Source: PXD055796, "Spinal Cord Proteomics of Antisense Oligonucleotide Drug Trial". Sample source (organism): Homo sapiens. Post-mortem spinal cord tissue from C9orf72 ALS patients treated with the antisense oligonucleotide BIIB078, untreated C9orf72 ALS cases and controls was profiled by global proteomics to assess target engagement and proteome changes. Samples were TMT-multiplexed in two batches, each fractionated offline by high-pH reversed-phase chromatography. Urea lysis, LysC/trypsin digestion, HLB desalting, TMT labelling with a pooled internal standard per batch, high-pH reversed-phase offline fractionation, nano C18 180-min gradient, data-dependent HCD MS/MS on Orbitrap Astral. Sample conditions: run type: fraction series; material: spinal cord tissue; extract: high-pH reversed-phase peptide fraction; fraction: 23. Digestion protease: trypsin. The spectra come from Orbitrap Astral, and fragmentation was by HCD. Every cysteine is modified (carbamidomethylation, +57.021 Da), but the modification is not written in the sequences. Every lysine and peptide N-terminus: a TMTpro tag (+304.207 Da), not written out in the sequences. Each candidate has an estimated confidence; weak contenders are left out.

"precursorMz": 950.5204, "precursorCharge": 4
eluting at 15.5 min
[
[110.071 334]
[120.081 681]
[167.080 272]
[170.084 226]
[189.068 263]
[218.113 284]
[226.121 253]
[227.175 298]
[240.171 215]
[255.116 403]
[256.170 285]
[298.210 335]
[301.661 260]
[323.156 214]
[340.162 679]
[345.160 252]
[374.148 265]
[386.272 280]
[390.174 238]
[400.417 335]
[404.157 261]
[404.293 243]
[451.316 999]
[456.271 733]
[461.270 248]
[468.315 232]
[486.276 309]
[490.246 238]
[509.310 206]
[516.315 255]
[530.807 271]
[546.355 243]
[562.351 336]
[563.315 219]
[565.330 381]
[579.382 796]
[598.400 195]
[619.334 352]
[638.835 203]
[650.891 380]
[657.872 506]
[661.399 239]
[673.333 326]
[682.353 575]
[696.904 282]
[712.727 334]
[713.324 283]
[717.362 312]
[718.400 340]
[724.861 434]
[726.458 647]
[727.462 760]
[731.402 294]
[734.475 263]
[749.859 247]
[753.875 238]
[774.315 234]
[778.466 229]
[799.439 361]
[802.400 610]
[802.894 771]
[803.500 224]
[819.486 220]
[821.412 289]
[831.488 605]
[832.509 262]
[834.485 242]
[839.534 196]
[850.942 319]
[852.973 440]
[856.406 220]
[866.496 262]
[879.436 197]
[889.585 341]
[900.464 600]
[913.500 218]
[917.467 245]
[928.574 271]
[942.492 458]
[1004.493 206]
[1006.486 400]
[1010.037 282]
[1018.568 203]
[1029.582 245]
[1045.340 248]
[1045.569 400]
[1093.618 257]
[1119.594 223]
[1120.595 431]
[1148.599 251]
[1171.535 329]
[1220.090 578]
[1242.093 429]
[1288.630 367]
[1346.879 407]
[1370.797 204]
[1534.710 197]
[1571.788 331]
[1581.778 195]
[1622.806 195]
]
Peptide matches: {"EQGVLTGMNETSAVIIAAPQNFTPSVIFQK": "90%"}
Formula: C158[13C]14H278N38[15N]4O51S
Theoretical neutral mass: 3798.0523 Da
Mass error: +0.1 ppm
Explained intensity: 18%
Backbone bonds with an ion: 10 of 29
Source protein: AP-3 complex subunit beta-1 (AP3B1, O00203)
Location: 996-1025
Fragment annotation: 451.32: y1, 579.38: y2, 726.46: y3, 839.53: y4, 1370.80: y9, 619.33: b3, 718.40: b4, 831.49: b5, 1120.60: b8, 1622.81: b13, 562.35: y2-NH3, 1534.71: b12-NH3, 120.08: imm(F)